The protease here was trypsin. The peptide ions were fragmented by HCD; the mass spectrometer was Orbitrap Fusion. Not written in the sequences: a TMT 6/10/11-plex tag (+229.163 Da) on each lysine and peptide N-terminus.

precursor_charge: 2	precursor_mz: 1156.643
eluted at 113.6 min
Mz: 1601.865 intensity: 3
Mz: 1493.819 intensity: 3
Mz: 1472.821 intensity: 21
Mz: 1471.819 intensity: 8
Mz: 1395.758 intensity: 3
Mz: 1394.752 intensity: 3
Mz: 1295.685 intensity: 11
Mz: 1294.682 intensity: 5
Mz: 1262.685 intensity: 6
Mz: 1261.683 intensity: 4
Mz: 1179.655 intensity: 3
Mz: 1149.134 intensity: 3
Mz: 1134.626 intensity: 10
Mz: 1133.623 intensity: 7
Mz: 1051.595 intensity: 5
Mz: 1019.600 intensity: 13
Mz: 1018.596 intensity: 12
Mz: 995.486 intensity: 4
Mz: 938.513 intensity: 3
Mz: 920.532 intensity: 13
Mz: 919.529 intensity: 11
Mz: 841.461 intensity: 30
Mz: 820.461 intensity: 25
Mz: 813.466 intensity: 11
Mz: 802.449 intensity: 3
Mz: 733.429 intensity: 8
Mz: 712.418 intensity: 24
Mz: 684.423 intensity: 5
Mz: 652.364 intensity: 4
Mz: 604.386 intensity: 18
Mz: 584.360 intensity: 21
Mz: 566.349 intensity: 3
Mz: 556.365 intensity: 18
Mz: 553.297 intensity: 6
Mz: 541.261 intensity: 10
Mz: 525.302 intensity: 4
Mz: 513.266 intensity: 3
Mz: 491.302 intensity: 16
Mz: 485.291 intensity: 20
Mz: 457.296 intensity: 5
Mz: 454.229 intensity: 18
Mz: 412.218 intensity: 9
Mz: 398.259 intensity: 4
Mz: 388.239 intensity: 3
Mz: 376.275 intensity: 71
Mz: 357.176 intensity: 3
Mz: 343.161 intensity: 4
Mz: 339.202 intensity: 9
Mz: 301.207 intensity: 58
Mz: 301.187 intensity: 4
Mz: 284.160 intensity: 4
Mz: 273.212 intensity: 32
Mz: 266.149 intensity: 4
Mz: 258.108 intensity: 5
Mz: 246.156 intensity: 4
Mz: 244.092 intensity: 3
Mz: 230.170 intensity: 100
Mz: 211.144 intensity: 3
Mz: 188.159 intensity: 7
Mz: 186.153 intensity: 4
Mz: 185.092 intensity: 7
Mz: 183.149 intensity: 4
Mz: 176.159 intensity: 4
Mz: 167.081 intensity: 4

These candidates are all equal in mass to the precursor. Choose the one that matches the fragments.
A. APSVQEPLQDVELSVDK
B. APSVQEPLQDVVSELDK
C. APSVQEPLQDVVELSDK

Answer: B

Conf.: 0.99
Peak labels: 167.08: PS-H2O internal, 183.15: PL-CO internal, 185.09: PS internal, 211.14: PL internal, 230.17: whole tag, 244.09: QD internal, 258.11: QE internal, 266.15: PSV-H2O internal, 273.21: a1, 284.16: PSV internal, 301.21: b1, 339.20: PLQ internal, 343.16: QDV internal, 357.18: VQE internal, 376.28: y1, 398.26: b2, 412.22: PSVQ internal, 454.23: VQEP internal, 457.30: a3, 485.29: b3, 491.30: y2, 541.26: PSVQE internal, 553.30: PLQDV internal, 556.37: a4, 566.35: b4-H2O, 584.36: b4, 604.39: y3, 652.36: PLQDVV internal, 684.42: a5, 712.42: b5, 733.43: y4, 802.45: y5-H2O, 813.47: a6, 820.46: y5, 841.46: b6, 919.53: y6, 920.53: y6 13C, 938.51: b7, 1018.60: y7, 1019.60: y7 13C, 1051.60: b8, 1133.62: y8, 1179.66: b9, 1261.68: y9, 1262.69: y9 13C, 1294.68: b10, 1471.82: y11